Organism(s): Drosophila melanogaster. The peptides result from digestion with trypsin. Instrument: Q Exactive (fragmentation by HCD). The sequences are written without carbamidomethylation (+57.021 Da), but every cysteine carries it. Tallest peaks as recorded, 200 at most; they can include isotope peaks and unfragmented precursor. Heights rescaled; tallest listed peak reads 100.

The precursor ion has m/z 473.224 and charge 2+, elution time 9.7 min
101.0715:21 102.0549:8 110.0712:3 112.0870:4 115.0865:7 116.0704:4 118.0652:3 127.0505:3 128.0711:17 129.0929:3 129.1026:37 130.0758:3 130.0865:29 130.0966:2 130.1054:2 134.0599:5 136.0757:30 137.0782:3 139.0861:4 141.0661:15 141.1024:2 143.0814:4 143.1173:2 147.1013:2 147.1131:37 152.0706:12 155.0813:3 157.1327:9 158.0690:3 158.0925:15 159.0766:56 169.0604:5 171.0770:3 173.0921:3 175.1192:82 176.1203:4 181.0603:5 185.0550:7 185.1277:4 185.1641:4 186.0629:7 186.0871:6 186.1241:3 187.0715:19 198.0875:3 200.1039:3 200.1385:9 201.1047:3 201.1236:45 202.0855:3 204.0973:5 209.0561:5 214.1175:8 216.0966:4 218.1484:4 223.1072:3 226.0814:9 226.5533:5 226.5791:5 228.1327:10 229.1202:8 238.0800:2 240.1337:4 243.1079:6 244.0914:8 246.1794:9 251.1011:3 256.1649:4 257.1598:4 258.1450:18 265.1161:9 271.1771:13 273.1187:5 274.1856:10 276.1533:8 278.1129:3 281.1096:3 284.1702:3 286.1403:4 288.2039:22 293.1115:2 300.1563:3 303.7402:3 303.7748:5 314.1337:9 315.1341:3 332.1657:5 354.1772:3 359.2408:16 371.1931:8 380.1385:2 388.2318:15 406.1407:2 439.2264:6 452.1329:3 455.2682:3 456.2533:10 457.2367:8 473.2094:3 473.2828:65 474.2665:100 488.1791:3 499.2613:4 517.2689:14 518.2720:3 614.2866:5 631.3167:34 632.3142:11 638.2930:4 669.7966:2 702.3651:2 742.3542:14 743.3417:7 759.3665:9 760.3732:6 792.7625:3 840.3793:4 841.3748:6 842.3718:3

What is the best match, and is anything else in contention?
#1 DAQNENVR (99%)

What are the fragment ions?
175.1192 [y1], 159.0766 [a2], 631.3167 [y5], 101.0715 [imm. Q], 187.0715 [b2], 158.0925 [y1-NH3], 388.2318 [y3], 517.2689 [y4], 742.3542 [y6-NH3], 632.3142 [y5+i], 274.1856 [y2], 759.3665 [y6], 102.0549 [imm. E], 371.1931 [y6-H2O(2+)], 760.3732 [y6+i], 169.0604 [b2-H2O], 614.2866 [y5-NH3], 499.2613 [y4-H2O], 112.0870 [imm. R-NH3], 257.1598 [y2-NH3], 176.1203 [y1+i], 518.2720 [y4+i]

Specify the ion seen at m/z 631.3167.
m/z 631.3167 represents y5, namely the last 5 residues (NENVR), charge 1+.

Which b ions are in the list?
b2.

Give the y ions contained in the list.
y1, y2, y3, y4, y5 and y6.

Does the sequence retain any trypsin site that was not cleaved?
It has none.